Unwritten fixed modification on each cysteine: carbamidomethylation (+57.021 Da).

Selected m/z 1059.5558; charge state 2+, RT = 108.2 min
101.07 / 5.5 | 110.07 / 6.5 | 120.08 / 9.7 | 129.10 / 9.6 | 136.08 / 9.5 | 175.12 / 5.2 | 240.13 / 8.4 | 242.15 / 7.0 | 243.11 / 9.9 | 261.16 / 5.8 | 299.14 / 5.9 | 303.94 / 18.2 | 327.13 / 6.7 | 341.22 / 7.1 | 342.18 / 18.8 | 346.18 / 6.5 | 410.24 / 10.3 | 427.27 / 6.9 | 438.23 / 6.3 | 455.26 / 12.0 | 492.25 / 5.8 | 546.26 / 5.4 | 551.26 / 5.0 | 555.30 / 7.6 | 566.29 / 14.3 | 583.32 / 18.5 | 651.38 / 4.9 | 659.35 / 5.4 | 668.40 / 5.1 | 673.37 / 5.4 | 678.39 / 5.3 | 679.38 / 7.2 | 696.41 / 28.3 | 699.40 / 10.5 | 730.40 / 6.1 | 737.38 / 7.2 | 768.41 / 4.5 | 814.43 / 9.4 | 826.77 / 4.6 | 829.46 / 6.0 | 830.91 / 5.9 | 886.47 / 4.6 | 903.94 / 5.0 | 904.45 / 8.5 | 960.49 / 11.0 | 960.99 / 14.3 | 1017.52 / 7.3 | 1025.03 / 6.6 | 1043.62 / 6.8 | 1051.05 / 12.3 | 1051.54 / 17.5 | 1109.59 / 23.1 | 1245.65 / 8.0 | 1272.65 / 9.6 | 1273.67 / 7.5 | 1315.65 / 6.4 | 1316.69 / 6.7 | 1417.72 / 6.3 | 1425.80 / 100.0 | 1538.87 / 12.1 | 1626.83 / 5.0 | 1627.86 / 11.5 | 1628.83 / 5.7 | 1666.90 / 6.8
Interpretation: EKFSPLTANLMNLLAENGR (confidence 0.90)
Modified residues: none; Error: +1.5 ppm; Intensity explained: 14%; Bond coverage: 7 of 18; Source protein: ATP synthase peripheral stalk subunit OSCP, mitochondrial (Atp5po, Q9DB20); Position in protein: 99-117; Neutral mass: 2117.097 Da; Stretches of unproven order: E1-S4, P5-L10, N12-L13, A15-E16, N17-G18
Fragment ions: {"precursor-NH3 2+ isotope": 1051.54, "precursor-NH3 2+": 1051.05, "F immonium": 120.08, "b2-H2O": 240.13, "y9": 1017.52, "y3": 346.18, "b4": 492.25, "y6": 659.35, "y5": 546.26, "y1": 175.12, "y15": 1626.83, "y8": 886.47}

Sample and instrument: Source species: Mus musculus. Conditions of this sample: genotype: wild type; health: healthy. Proteolysis: trypsin. Instrument = Q Exactive HF-X; fragmentation = HCD.